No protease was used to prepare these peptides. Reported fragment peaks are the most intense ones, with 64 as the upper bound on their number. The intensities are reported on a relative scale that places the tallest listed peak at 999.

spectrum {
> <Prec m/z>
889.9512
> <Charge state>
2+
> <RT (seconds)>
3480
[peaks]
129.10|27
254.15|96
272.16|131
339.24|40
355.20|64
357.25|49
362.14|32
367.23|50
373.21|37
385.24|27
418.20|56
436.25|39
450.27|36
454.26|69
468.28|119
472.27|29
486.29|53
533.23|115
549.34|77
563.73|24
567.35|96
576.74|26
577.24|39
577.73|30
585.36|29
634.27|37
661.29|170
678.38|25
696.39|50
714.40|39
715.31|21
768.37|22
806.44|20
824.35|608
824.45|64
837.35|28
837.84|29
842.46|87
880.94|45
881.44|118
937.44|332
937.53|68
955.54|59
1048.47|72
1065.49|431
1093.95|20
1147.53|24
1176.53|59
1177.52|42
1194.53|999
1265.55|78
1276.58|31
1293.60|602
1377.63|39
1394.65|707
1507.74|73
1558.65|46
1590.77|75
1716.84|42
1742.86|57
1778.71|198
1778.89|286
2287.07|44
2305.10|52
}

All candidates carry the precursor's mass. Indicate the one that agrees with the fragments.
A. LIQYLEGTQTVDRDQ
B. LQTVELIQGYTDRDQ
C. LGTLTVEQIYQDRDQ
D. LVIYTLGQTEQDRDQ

Answer: C (LGTLTVEQIYQDRDQ). Matched b and y ions stand at 2 for A, 3 for B, 17 for C and 3 for D.

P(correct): 99%
Peak labels: b3-H2O at 254.15 | b3 at 272.16 | a4 at 357.25 | b4-H2O at 367.23 | internal GTLT at 373.21 | b4 at 385.24 | y3 at 418.20 | b5-H2O at 468.28 | b5 at 486.29 | y4 at 533.23 | b6-H2O at 567.35 | b6 at 585.36 | y5 at 661.29 | b7-H2O at 696.39 | b7 at 714.40 | y6 at 824.35 | b8-H2O at 824.45 | b8 at 842.46 | parent-H2O²⁺ at 880.94 | parent-NH3²⁺ at 881.44 | y7 at 937.44 | b9-H2O at 937.53 | b9 at 955.54 | y8-NH3 at 1048.47 | y8 at 1065.49 | y9-H2O at 1176.53 | y9-NH3 at 1177.52 | y9 at 1194.53 | y10-NH3 at 1276.58 | y10 at 1293.60 | y11-NH3 at 1377.63 | y11 at 1394.65 | y12 at 1507.74 | y13-H2O at 1590.77 | parent at 1778.89